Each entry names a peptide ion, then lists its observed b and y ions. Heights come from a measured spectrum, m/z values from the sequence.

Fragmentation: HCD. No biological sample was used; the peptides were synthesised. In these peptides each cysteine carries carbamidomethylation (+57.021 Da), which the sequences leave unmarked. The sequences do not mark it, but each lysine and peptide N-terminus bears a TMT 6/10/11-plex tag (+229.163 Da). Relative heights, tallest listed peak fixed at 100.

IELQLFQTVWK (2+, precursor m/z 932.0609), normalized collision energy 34
> 343.254 68 b1
> 376.276 96 y1
> 472.297 81 b2
> 562.355 100 y2
> 585.381 50 b3
> 661.423 37 y3
> 713.440 76 b4
> 762.471 37 y4
> 826.524 55 b5
> 890.530 24 y5
> 973.592 30 b6
> 1037.598 30 y6
> 1101.651 10 b7
> 1202.698 19 b8

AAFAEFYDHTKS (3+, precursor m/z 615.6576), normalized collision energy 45
> 301.207 38 b1
> 351.211 6 y4(2+)
> 372.244 66 b2
> 408.724 1 y5(2+)
> 463.308 47 y2
> 519.313 89 b3
> 564.355 58 y3
> 590.350 74 b4
> 641.309 2 b9(2+)
> 701.414 16 y4
> 719.393 100 b5
> 816.441 8 y5
> 866.461 14 b6
> 979.505 2 y6
> 1029.524 2 b7
> 1144.551 8 b8

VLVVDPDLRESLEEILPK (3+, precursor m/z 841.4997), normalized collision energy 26
> 329.239 8 b1
> 376.276 4 y1
> 442.323 5 b2
> 473.328 19 y2
> 541.391 4 b3
> 586.413 4 y3
> 640.460 2 b4
> 699.497 3 y4
> 755.486 55 b5
> 778.466 100 y11(2+)
> 828.539 3 y5
> 847.980 4 b13(2+)
> 884.506 100 y13(2+)
> 912.501 6 b14(2+)
> 942.020 3 y14(2+)
> 967.566 26 b7
> 969.043 5 b15(2+)
> 991.554 6 y15(2+)
> 1025.585 8 b16(2+)